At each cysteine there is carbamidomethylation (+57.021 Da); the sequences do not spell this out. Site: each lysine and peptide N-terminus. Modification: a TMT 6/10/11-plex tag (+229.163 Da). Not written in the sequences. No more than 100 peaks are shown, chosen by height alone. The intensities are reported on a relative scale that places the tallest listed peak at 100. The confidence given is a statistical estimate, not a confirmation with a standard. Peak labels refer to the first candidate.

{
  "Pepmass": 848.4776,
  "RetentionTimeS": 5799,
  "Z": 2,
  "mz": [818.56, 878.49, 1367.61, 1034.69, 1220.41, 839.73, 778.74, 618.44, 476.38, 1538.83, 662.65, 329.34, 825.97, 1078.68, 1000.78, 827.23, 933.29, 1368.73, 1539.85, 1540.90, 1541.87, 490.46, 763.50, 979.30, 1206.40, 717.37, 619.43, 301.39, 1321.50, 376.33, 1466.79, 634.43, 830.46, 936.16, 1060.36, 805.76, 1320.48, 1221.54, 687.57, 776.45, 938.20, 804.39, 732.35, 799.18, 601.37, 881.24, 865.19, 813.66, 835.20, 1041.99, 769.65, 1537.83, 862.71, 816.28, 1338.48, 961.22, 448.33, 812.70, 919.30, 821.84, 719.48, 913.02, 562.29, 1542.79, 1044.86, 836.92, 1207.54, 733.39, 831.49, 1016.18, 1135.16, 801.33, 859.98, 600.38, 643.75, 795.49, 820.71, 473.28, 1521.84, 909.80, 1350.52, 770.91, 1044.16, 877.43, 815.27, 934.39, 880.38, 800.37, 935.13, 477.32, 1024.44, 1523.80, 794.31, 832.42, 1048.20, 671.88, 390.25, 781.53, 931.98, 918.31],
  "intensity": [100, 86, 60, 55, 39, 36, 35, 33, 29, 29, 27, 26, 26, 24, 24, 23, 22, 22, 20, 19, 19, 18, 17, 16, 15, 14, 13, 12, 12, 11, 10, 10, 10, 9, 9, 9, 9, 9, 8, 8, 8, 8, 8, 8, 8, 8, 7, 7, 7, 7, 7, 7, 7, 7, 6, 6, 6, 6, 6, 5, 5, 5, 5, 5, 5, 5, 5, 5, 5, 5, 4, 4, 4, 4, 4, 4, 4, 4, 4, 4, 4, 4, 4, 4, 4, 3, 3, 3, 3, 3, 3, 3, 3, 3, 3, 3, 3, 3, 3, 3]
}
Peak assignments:
376.33	y1 +K
490.46	y2 +N
618.44	y3 +Q
717.37	y4 +V
818.56	y5 +T
1034.69	y7 +TD
1220.41	y8 +W
1367.61	y9 +F
329.34	b1 +V
476.38	b2 +F
662.65	b3 +W
763.50	b4 +T
878.49	b5 +D
1078.68	b7 +TV
473.28	y2-NH3
600.38	y3-H2O
601.37	y3-NH3
301.39	a1
448.33	a2
634.43	a3
839.73	parent-H2O++
477.32	b2 M+1
619.43	y3 M+1
1221.54	y8 M+1
1368.73	y9 M+1
Putative peptide: VFWTDTVQNK (confidence 99%)
Formula: C73[13C]8H124N16[15N]2O21
Calculated monoisotopic mass: 1694.9398 Da
Intensity explained: 52%
Backbone bonds with an ion: 9 of 9
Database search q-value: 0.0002
Organism: Homo sapiens
Neutral mass: 1694.941 Da

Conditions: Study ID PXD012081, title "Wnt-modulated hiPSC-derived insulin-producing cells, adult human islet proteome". Sample organism: Homo sapiens. Experimental condition: run type: fraction series; material: hiPSC-derived pancreatic endocrine cells and adult pancreatic islets (mixed in TMT pool); extract: basic pH reversed-phase peptide fraction. The digest was prepared with trypsin. Fragmentation by CID; spectra measured on Orbitrap Fusion. Fragment tolerance: 0.5 m/z.